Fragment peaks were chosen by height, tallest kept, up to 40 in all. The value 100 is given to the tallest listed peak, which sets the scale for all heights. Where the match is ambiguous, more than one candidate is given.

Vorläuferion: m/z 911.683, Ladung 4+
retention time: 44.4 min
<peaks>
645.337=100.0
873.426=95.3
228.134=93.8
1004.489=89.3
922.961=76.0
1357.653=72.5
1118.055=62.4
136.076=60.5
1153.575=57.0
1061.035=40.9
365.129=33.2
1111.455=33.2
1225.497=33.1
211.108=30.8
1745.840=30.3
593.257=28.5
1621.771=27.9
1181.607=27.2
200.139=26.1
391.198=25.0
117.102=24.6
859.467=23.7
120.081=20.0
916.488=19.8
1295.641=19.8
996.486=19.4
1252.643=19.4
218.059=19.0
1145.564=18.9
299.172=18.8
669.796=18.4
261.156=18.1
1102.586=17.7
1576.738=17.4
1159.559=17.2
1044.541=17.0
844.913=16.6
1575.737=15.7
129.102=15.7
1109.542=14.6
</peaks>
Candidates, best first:
1. VQSDYSSTDAGNLANLYVGLC(+57.02)YAHQE(+14.02)KPNWTK - good
Modified residues: carbamidomethylation on C21 and methylation on E26
Theoretical neutral mass: 3642.7049 Da
Matched intensity: 77%
Bond coverage: 18 of 31
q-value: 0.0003
Neutral mass: 3642.703 Da
Fragment ions:
  129.102 y1-H2O
  136.076 Y immonium
  200.139 a2
  211.108 b2-NH3
  228.134 b2
  299.172 internal-NLA
  391.198 internal-NLY
  593.257 b5
  645.337 y5
  844.913 y13 2+
  873.426 y14 2+
  916.488 y7
  922.961 y15 2+
  1004.489 y16 2+
  1044.541 y8
  1061.035 y17 2+
  1109.542 y18-NH3 2+
  1111.455 b11
  1118.055 y18 2+
  1153.575 y19 2+
  1181.607 y9
  1225.497 b12
  1252.643 y10
  1295.641 y22 2+
  1575.737 y12
  1576.738 y12 isotope
  1745.840 y14

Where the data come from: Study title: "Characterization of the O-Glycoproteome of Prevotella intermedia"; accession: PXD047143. In terms of species, the sample is from Prevotella intermedia ATCC 25611 = DSM 20706. Prevotella intermedia was fractionated into membrane, soluble, detergent-extracted inner membrane and outer membrane vesicle samples to characterise its O-glycoproteome. Some membrane and vesicle samples were partially deglycosylated with trifluoromethanesulfonic acid. Proteins were separated by SDS-PAGE into 12 gel segments, digested and analysed by LC-MS/MS. Sample details: strain: ATCC 25611. Proteolysis: trypsin. Mass spectrometer: Orbitrap Fusion Lumos. Fragmentation method: HCD.